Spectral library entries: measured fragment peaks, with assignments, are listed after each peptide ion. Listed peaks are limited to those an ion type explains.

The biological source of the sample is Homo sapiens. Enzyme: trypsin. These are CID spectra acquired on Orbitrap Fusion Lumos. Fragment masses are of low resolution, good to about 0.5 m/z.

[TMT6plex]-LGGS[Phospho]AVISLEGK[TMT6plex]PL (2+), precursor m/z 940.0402
776.83 | 100 b12-H3PO4 2+
825.93 | 61 b13-H3PO4 2+ or b12 2+
907.33 | 28 b7
972.51 | 22 y7
643.31 | 21 y4
1138.51 | 16 b10-H3PO4
1085.50 | 15 y8
809.30 | 14 b7-H3PO4
1255.68 | 13 y10
526.36 | 12 b4-H3PO4
930.80 | 11 prec-H2O 2+
1236.57 | 10 b10
1622.85 | 9 a12
794.21 | 9 b6
772.29 | 9 y5
597.24 | 8 b5-H3PO4
1438.76 | 7 y13-H3PO4
908.52 | 5 b7 iso1
Confidence in the match: 0.99